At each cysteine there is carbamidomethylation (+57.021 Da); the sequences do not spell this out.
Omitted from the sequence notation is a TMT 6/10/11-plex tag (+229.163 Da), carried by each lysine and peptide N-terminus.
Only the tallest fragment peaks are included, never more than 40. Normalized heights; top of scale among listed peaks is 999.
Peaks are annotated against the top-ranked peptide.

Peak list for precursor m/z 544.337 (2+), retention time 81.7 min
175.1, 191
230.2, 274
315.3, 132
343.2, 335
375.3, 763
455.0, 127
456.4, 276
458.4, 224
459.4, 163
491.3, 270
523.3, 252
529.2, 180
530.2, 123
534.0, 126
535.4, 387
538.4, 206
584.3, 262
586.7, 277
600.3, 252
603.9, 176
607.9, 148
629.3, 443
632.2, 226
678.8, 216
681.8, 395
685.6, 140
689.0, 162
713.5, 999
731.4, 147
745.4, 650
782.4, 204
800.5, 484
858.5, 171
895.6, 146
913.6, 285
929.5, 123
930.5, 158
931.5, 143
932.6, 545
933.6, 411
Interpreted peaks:
175.1,y1 +R
375.3,y3 +SL
632.2,y5 +QE
745.4,y6 +L
343.2,b1 +L
456.4,b2 +L
584.3,b3 +Q
713.5,b4 +E
800.5,b5 +S
913.6,b6 +L
782.4,b5-H2O
895.6,b6-H2O
315.3,a1
535.4,p-H2O^2+
Leading candidate: LLQESLR
Reliability: 99%
Other possibilities: nothing close
PTMs: only the fixed ones | Monoisotopic mass: 1086.6600 Da | Protein: protein-tyrosine-phosphatase (PAPYR_3246, A0ABQ8UN49) | Residues: 1480-1486 | Measured neutral mass: 1086.659 Da | Residues whose order the peaks leave open: none

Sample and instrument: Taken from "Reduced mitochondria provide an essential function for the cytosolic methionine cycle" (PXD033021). Organism(s): Paratrimastix pyriformis. The study maps the subcellular proteome of the free-living anaerobic flagellate Paratrimastix pyriformis, which has reduced mitochondria, using LOPIT. Differential centrifugation fractions were TMT-labelled, pooled into one multiplex and split into high-pH reversed-phase fractions, to assign proteins to organelles including those of one-carbon folate metabolism. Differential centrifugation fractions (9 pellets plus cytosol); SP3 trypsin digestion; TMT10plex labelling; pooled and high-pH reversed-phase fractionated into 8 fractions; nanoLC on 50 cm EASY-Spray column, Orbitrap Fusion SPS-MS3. Sample conditions: material: cells; tmt channels: differential centrifugation subcellular fractions (LOPIT). Digestion: trypsin. The peptide ions were fragmented by CID; the mass spectrometer was Orbitrap Fusion. MS2 resolution: low (0.5 m/z tolerance).